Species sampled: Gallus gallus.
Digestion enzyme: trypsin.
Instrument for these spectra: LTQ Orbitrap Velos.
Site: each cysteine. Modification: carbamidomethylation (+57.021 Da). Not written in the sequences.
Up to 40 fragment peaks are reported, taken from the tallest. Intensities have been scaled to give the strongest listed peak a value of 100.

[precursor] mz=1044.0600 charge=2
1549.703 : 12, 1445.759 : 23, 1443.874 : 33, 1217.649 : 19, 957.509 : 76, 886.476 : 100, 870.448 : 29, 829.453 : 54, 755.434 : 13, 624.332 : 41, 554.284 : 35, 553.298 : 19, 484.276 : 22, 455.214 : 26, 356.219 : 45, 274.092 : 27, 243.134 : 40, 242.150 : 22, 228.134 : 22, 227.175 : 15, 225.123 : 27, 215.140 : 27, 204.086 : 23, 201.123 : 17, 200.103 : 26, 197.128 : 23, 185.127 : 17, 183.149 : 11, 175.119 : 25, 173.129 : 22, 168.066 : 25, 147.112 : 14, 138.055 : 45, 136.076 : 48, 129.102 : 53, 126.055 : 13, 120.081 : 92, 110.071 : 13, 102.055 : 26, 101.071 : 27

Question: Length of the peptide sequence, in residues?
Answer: The peptide has 21 residues.

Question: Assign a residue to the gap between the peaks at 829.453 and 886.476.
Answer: The spacing of 57.023 matches glycine (G), whose residue mass is 57.021.

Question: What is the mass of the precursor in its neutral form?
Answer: The calculation (m/z − 1.00728) × 2 returns 2086.105 Da.

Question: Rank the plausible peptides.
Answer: [Acetyl]-SLLQSALDFLAGPGTLGAASR
Conf.: 0.99

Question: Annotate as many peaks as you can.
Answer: 101.071 (imm. Q) | 102.055 (a1) | 120.081 (imm. F) | 175.119 (y1) | 185.127 (int AL) | 200.103 (int GAA) | 215.140 (a2) | 225.123 (b2-H2O) | 227.175 (int LL) | 242.150 (int LQ) | 243.134 (b2) | 356.219 (b3) | 484.276 (b4) | 553.298 (b5-H2O) | 554.284 (b5-NH3) | 624.332 (b6-H2O) | 755.434 (b7) | 829.453 (y9) | 870.448 (b8) | 886.476 (y10) | 957.509 (y11) | 1217.649 (y13) | 1445.759 (y15)

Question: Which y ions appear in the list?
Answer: y1, y9, y10, y11, y13 and y15.

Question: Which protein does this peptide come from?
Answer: Cyclin-G-associated kinase (GAK, A0A8V0YRN4), residues 2 to 22.